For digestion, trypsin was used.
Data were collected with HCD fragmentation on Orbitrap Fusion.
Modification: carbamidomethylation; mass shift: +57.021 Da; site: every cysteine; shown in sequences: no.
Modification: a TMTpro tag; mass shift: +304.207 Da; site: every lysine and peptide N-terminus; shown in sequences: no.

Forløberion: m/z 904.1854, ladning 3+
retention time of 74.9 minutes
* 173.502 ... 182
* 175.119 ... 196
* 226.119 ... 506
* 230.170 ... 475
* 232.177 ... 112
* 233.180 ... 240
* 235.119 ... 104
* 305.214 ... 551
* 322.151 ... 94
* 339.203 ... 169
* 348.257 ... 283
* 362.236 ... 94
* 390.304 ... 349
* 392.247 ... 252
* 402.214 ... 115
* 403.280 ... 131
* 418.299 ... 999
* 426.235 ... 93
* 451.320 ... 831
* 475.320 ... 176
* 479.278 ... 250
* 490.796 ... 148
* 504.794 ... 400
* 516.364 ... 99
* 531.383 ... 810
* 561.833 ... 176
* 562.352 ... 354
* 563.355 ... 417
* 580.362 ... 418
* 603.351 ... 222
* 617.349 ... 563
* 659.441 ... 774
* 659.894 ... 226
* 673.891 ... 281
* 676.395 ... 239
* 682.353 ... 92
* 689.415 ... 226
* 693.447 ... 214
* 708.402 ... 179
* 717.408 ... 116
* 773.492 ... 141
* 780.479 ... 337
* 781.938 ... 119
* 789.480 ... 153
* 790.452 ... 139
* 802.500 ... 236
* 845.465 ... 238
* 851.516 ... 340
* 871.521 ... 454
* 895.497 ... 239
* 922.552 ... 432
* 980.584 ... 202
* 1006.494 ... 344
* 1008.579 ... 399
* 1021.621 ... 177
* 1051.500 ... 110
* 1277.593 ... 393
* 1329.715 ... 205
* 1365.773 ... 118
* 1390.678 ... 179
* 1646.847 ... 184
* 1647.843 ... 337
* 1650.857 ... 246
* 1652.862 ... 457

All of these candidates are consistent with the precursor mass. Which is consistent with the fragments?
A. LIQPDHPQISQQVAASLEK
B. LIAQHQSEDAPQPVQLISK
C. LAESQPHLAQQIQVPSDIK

The answer is LIQPDHPQISQQVAASLEK, option A. Count of matched b and y ions: 17 for A, 3 for B and 2 for C.

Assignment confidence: 99%
Peak identities:
  226.119 int(QP)
  235.119 int(HP)
  305.214 intact tag
  339.203 int(IQP)
  390.304 a1
  418.299 b1
  426.235 int(PQIS)
  451.320 y1
  504.794 b6^2
  531.383 b2
  562.352 y2-H2O
  580.362 y2
  617.349 b8^2
  659.441 b3
  673.891 b9^2
  682.353 int(PQISQQ)
  693.447 y3
  708.402 b10-H2O^2
  717.408 b10^2
  780.479 y4
  845.465 b12^2
  851.516 y5
  871.521 b5
  922.552 y6
  980.584 a6
  1008.579 b6
  1021.621 y7